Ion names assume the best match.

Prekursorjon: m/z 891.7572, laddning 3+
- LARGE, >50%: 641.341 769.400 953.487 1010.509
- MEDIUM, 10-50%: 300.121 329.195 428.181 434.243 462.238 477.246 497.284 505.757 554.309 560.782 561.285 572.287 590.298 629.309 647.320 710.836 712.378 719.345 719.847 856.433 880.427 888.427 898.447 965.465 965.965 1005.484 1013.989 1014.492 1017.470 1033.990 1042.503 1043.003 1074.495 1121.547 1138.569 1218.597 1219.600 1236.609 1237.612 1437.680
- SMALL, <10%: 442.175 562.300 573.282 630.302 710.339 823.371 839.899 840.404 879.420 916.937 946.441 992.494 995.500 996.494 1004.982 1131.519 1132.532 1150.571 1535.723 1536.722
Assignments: {"y12": 1010.51, "y11": 953.49, "y7": 641.34, "y9": 769.40, "y23++ isotope": 1014.49, "y16++ isotope": 719.85, "y24++ isotope": 1043.00, "y16++": 719.35, "y20++": 888.43, "y10": 856.43, "y6": 554.31, "y11++": 477.25, "y23++": 1013.99, "b14 isotope": 1237.61, "b14": 1236.61, "y8": 712.38, "y13": 1138.57, "b6": 590.30, "y24++": 1042.50, "b7": 647.32, "y22++ isotope": 965.97, "y5": 497.28, "a5": 434.24, "int(P(+15.99)GE)": 300.12, "y16": 1437.68, "int(P(+15.99)GEQ)": 428.18, "b14-H2O isotope": 1219.60, "b10": 898.45, "y12++": 505.76, "y23-NH3++": 1005.48, "y13-H2O++ isotope": 561.29, "y16-NH3++": 710.84, "y13-H2O++": 560.78, "b6-H2O": 572.29, "y22++": 965.47, "b5": 462.24, "b14-H2O": 1218.60, "b7-H2O": 629.31, "y13-NH3": 1121.55, "y3": 329.20, "y24-NH3++": 1033.99, "y19++ isotope": 840.40, "y16-H2O++": 710.34, "b17 isotope": 1536.72, "y20-H2O++": 879.42, "y23-H2O++": 1004.98, "b17": 1535.72, "y21++": 916.94, "y19++": 839.90, "a6": 562.30, "y12-H2O": 992.49, "b11": 995.50}
Candidate: GFSGLQGPPGPPGSP(+15.99)GEQGPSGASGPAGPR
Conf.: 0.70
Alternatives: something unlisted 0.30

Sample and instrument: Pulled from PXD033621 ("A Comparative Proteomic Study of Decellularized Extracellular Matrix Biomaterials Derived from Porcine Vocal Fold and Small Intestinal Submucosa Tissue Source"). Material from Sus scrofa was analysed. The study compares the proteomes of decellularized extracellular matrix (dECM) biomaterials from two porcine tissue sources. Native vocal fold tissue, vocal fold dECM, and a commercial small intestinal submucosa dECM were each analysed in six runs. Experimental condition: material: vocal fold; treatment: decellularized. Enzymatic digestion was performed using trypsin. What were the spectra measured on? Orbitrap Fusion.